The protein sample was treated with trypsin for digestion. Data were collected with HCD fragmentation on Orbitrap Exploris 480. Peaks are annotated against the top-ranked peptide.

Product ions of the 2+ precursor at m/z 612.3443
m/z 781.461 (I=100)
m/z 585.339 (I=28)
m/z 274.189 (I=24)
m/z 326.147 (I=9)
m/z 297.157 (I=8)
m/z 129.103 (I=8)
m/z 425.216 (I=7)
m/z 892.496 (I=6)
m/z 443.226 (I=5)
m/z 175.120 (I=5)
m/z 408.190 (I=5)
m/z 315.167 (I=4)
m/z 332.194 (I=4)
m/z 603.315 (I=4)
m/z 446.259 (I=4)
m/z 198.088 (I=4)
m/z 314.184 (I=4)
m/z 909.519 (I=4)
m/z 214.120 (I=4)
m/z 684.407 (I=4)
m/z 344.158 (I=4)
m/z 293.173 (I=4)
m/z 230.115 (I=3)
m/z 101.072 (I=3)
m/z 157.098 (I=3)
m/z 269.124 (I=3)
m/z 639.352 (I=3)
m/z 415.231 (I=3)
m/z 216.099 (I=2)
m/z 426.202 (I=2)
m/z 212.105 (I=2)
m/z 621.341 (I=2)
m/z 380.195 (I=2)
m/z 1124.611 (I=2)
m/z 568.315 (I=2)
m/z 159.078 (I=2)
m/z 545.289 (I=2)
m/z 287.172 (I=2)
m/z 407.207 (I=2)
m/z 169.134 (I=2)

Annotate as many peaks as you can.
175.120 → y_1 +R
274.189 → y_2 +V
585.339 → y_5 +PVD
684.407 → y_6 +V
781.461 → y_7 +P
909.519 → y_8 +Q
1124.611 → y_11 +GGT
157.098 → b_2 +VG
214.120 → b_3 +G
315.167 → b_4 +T
443.226 → b_5 +Q
639.352 → b_7 +PV
568.315 → y_5-NH3
892.496 → y_8-NH3
446.259 → y_8-H2O²⁺
297.157 → b_4-H2O
425.216 → b_5-H2O
426.202 → b_5-NH3
621.341 → b_7-H2O
129.103 → a_2
287.172 → a_4
415.231 → a_5
159.078 → internal GT
198.088 → internal GGT-H2O
212.105 → internal TQ-H2O
216.099 → internal GGT
230.115 → internal TQ
344.158 → internal GGTQ
101.072 → imm(Q)

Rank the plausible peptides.
VGGTQPVPVDVR [99%]

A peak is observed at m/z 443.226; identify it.
At m/z 443.226: b_5, corresponding to the first 5 residues (VGGTQ), charge 1+.